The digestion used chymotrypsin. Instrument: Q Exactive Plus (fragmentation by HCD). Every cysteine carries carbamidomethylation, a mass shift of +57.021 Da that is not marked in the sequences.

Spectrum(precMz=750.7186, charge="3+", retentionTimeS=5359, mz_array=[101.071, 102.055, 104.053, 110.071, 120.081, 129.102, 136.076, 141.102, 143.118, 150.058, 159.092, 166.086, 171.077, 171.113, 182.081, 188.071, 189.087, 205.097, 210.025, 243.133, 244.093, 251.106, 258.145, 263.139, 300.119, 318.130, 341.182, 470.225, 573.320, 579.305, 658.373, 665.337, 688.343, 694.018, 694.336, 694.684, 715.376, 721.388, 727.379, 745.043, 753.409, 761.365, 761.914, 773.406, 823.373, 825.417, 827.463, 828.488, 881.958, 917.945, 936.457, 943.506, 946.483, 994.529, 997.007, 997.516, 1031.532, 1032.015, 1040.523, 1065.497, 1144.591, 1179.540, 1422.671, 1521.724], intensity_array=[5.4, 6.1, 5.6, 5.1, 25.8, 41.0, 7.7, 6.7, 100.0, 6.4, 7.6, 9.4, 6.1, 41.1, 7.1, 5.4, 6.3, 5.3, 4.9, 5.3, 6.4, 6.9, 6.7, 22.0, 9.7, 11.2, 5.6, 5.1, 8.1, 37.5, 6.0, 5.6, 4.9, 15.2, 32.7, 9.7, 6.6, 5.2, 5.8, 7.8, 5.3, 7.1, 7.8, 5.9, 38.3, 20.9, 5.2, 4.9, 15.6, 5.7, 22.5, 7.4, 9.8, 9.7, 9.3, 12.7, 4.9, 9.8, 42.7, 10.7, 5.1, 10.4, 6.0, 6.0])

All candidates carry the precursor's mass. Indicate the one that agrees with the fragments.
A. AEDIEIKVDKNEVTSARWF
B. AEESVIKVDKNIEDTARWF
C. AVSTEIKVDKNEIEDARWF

Option C, AVSTEIKVDKNEIEDARWF. Count the b and y ions that match: 2 for A, 2 for B and 19 for C.

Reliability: 99%
Peaks accounted for: 102.055 (imm(E)) | 120.081 (imm(F)) | 143.118 (a2) | 159.092 (imm(W)) | 166.086 (y1) | 171.077 (int ST-18) | 171.113 (b2) | 189.087 (int ST) | 243.133 (int EI) | 244.093 (int NE) | 258.145 (b3) | 300.119 (int STE-18) | 318.130 (int STE) | 341.182 (b4-18) | 470.225 (b5-18) | 579.305 (y4) | 694.018 (y17(3+)) | 694.336 (y5) | 745.043 (precursor-17(3+)) | 761.365 (y12(2+)) | 823.373 (y6) | 825.417 (y13(2+)) | 828.488 (b8) | 881.958 (y14(2+)) | 936.457 (y7) | 943.506 (b9) | 946.483 (y15(2+)) | 997.007 (y16(2+)) | 997.516 (y16(2+) iso1) | 1032.015 (y17-17(2+)) | 1040.523 (y17(2+)) | 1065.497 (y8) | 1179.540 (y9) | 1422.671 (y11) | 1521.724 (y12)